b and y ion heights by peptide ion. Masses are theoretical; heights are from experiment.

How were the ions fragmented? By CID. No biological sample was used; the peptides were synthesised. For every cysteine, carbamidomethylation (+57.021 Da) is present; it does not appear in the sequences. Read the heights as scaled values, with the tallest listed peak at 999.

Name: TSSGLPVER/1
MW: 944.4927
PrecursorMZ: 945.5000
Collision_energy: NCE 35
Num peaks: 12
304.16 65 y2
333.14 9 b4
403.23 55 y3
446.22 124 b5
500.28 999 y4
543.28 29 b6
613.37 189 y5
642.35 114 b7
670.39 458 y6
757.42 499 y7
771.39 109 b8
844.45 331 y8

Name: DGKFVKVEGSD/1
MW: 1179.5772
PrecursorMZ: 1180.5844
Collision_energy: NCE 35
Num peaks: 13
448.22 64 b4
506.21 9 y5
547.29 179 b5
634.30 152 y6
675.38 114 b6
733.37 81 y7
774.45 267 b7
880.44 77 y8
903.49 420 b8
960.51 123 b9
1008.54 49 y9
1047.55 383 b10
1065.56 999 y10

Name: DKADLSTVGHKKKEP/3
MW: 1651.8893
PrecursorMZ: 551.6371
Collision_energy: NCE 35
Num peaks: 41
187.11 2 y3(2+)
244.13 67 b2
245.11 16 y2
251.16 3 y4(2+)
272.14 6 b5(2+)
315.17 42 b3
315.20 42 y5(2+)
366.18 6 b7(2+)
373.21 41 y3
383.73 25 y6(2+)
412.24 55 y7(2+)
415.72 3 b8(2+)
430.19 72 b4
444.23 5 b9(2+)
461.78 28 y8(2+)
501.30 82 y4
512.30 20 y9(2+)
512.76 99 b10(2+)
543.28 39 b5
555.82 5 y10(2+)
576.80 30 b11(2+)
612.36 333 y11(2+)
629.40 29 y5
630.31 30 b6
640.85 56 b12(2+)
669.87 415 y12(2+)
705.39 999 y13(2+)
731.36 14 b7
766.46 20 y6
769.42 535 b14(2+)
769.44 535 y14(2+)
823.48 25 y7
830.43 17 b8
887.45 4 b9
922.55 11 y8
1023.59 2 y9
1024.51 8 b10
1110.63 4 y10
1152.60 12 b11
1223.71 2 y11
1280.70 6 b12

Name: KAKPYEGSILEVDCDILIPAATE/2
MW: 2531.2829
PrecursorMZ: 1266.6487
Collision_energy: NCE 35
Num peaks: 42
391.18 14 y4
425.29 8 b4
488.24 999 y5
588.35 14 b5
601.32 155 y6
608.83 2 b11(2+)
658.37 5 b12(2+)
714.40 46 y7
717.39 63 b6
774.41 18 b7
795.90 12 b14(2+)
827.49 50 y8
853.41 29 b15(2+)
861.45 33 b8
909.95 49 b16(2+)
942.51 22 y9
966.49 151 b17(2+)
974.53 133 b9
1023.03 993 b18(2+)
1071.56 139 b19(2+)
1087.61 183 b10
1102.54 57 y10
1107.08 231 b20(2+)
1142.60 497 b21(2+)
1167.08 19 y21(2+)
1193.12 420 b22(2+)
1202.60 59 y22(2+)
1216.66 218 b11
1217.57 85 y11
1315.73 249 b12
1316.64 85 y12
1430.75 303 b13
1445.68 10 y13
1558.77 18 y14
1590.78 27 b14
1671.85 8 y15
1705.81 167 b15
1758.88 3 y16
1815.90 11 y17
1818.89 168 b16
1931.98 279 b17
1944.95 4 y18

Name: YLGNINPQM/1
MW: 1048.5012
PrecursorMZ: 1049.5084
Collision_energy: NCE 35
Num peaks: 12
334.18 3 b3
375.17 473 y3
448.22 63 b4
489.21 614 y4
561.30 168 b5
602.30 41 y5
675.35 999 b6
716.34 24 y6
772.40 151 b7
773.36 239 y7
886.45 26 y8
900.46 498 b8

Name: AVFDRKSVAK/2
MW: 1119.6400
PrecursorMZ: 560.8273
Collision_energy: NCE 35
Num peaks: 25
171.11 124 b2
218.15 254 y2
295.16 15 b5(2+)
317.22 109 y3
318.18 64 b3
344.73 228 y6(2+)
359.21 12 b6(2+)
402.24 87 y7(2+)
402.72 238 b7(2+)
404.25 261 y4
433.21 256 b4
452.26 107 b8(2+)
475.77 774 y8(2+)
487.77 371 b9(2+)
525.31 204 y9(2+)
532.35 264 y5
589.31 153 b5
688.45 796 y6
717.40 432 b6
803.47 116 y7
804.44 697 b7
903.50 701 b8
950.54 370 y8
974.54 999 b9
1049.61 5 y9

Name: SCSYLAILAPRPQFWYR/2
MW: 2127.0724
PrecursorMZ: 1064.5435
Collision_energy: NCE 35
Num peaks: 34
335.10 19 b3
338.18 33 y2
498.17 48 b4
524.26 95 y3
575.30 142 y8(2+)
610.82 48 y9(2+)
611.25 82 b5
665.35 71 b12(2+)
667.36 89 y10(2+)
671.33 126 y4
682.29 162 b6
729.38 88 b13(2+)
759.42 62 y12(2+)
795.37 161 b7
799.39 59 y5
815.96 148 y13(2+)
896.44 682 y6
897.50 241 y14(2+)
908.45 142 b8
941.01 411 y15(2+)
979.49 244 b9
1021.03 999 y16(2+)
1052.54 242 y7
1076.54 56 b10
1149.60 147 y8
1220.63 103 y9
1232.65 320 b11
1329.70 60 b12
1333.72 57 y10
1446.80 34 y11
1457.76 235 b13
1790.90 93 b15
1881.02 8 y15
1953.97 391 b16

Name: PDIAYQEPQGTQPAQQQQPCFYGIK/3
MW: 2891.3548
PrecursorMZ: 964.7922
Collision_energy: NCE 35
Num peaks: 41
314.18 7 y5(2+)
317.22 16 y3
326.17 32 b3
394.19 2 y6(2+)
397.21 54 b4
480.28 24 y4
560.27 58 b5
570.78 37 y9(2+)
627.35 32 y5
688.33 152 b6
698.84 23 y11(2+)
734.36 86 y12(2+)
782.88 486 y13(2+)
787.38 68 y6
817.37 999 b7
846.91 207 y14(2+)
884.43 425 y7
897.44 74 y15(2+)
925.95 164 y16(2+)
989.98 11 y17(2+)
1012.49 95 y8
1038.50 629 y18(2+)
1042.48 106 b9
1099.51 32 b10
1103.02 193 y19(2+)
1140.55 86 y9
1167.05 80 y20(2+)
1200.55 119 b11
1268.61 60 y10
1284.10 20 y22(2+)
1328.61 329 b12
1340.64 26 y23(2+)
1396.67 33 y11
1425.66 23 b13
1467.70 18 y12
1496.70 17 b14
1564.76 85 y13
1624.76 6 b15
1692.82 5 y14
1752.82 3 b16
1880.88 11 b17

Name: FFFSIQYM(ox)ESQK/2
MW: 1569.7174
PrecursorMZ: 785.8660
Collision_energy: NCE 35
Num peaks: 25
275.17 17 y2
295.14 157 b2
362.20 89 y3
401.18 1 y6(2+)
442.21 91 b3
465.21 4 y7(2+)
491.25 133 y4
521.75 31 y8(2+)
529.24 69 b4
565.26 6 y9(2+)
638.80 600 y10(2+)
642.33 115 b5
712.33 59 y11(2+)
770.39 147 b6
801.34 528 y6
929.40 999 y7
933.45 85 b7
1042.49 239 y8
1080.49 65 b8
1129.52 439 y9
1209.53 84 b9
1276.59 222 y10
1296.56 35 b10
1423.66 5 y11
1424.62 70 b11

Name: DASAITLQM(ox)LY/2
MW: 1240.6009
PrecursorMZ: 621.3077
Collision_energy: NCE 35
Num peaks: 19
182.08 337 y1
187.07 188 b2
274.10 10 b3
295.17 399 y2
345.14 337 b4
442.20 199 y3
458.22 748 b5
559.27 176 b6
570.26 337 y4
672.36 159 b7
683.34 144 y5
784.39 999 y6
800.41 379 b8
897.48 229 y7
947.45 719 b9
968.51 24 y8
1055.54 37 y9
1060.53 923 b10
1126.58 19 y10

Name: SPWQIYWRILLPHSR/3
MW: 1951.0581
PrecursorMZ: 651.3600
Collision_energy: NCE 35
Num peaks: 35
185.09 2 b2
200.11 17 y3(2+)
248.63 43 y4(2+)
262.15 41 y2
305.18 13 y5(2+)
361.72 17 y6(2+)
371.17 104 b3
399.21 30 y3
418.26 16 y7(2+)
496.26 721 y4
496.31 721 y8(2+)
499.23 100 b4
559.28 383 b8(2+)
589.35 240 y9(2+)
609.35 405 y5
612.31 170 b5
615.82 205 b9(2+)
670.88 611 y10(2+)
672.37 278 b10(2+)
722.43 166 y6
727.42 820 y11(2+)
728.91 257 b11(2+)
775.38 41 b6
777.43 51 b12(2+)
791.45 881 y12(2+)
835.51 66 y7
884.49 999 y13(2+)
889.48 56 b14(2+)
961.46 18 b7
991.62 127 y8
1117.56 19 b8
1230.64 41 b9
1343.73 16 b10
1453.84 3 y11
1456.81 17 b11